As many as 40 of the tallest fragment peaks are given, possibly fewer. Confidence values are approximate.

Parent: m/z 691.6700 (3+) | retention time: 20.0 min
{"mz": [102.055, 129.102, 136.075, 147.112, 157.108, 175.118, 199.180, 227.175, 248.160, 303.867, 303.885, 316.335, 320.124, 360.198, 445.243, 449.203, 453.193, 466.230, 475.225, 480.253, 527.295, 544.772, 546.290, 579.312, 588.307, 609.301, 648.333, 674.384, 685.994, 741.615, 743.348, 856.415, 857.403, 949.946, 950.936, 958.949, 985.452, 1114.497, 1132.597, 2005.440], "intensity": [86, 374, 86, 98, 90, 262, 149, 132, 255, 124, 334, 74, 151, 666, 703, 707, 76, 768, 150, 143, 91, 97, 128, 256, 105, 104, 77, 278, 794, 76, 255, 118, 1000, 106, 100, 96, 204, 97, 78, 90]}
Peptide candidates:
* RQLEEAEEESQRIN(deam)ANR (99%)
PTMs: deamidation on N14
Theoretical neutral mass: 2071.9883 Da
Precursor mass error: -0.0 ppm
Matched intensity: 47%
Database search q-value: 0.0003
Taxon: Homo sapiens
Measured neutral mass: 2071.988 Da
Order not shown by the fragments: Q2-E4, E5-E7, S10-R12, A15-N16
Assignments: b14²⁺ at 857.403; parent-NH3³⁺ at 685.994; y3 at 360.198; y1 at 175.118; b12²⁺ at 743.348; b8 at 985.452; y4 at 475.225; y8²⁺ at 480.253; b7 at 856.415; b16²⁺ at 949.946; y5 at 588.307; y10²⁺ at 609.301; b9 at 1114.497; y9²⁺ at 544.772; y16²⁺ at 958.949; b4 at 527.295; y1-H2O at 157.108; imm(E) at 102.055

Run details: This one is from Homo sapiens. The sample: material: right atrium biopsy; clinical group: mitral valve regurgitation; fraction: 6. The peptides come from proteins digested with trypsin. Which instrument and fragmentation? Q Exactive and HCD.